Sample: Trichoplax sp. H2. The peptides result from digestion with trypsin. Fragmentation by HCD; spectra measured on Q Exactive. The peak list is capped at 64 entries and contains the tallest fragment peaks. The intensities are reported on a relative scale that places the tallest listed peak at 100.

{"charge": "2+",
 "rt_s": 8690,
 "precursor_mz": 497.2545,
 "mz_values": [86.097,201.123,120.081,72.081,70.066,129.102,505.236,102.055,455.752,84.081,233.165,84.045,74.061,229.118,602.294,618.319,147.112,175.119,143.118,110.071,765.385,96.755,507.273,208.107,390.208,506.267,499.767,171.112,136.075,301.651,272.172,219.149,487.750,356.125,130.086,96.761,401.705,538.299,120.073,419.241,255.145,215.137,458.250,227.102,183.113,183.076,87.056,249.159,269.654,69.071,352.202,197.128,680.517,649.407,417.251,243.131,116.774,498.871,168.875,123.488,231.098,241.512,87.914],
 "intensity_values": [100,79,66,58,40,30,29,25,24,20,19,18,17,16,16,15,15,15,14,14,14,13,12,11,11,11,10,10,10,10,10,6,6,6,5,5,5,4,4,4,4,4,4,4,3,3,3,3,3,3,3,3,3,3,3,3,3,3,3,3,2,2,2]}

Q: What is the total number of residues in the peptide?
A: 8 residues in total.

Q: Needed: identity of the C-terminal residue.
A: Arginine, symbol R.

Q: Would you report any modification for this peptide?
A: No reportable modification.

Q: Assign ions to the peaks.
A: 175.119 = y1, 390.208 = y3, 505.236 = y4, 618.319 = y5, 765.385 = y6, 229.118 = b2, 201.123 = a2, 84.045 = Imm-Q-17, 86.097 = Imm-L/I, 120.081 = Imm-F

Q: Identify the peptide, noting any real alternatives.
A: DIFIDSQR, very strong, 98%

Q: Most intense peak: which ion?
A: m/z 86.097, ion Imm-L/I, the immonium ion of leucine or isoleucine.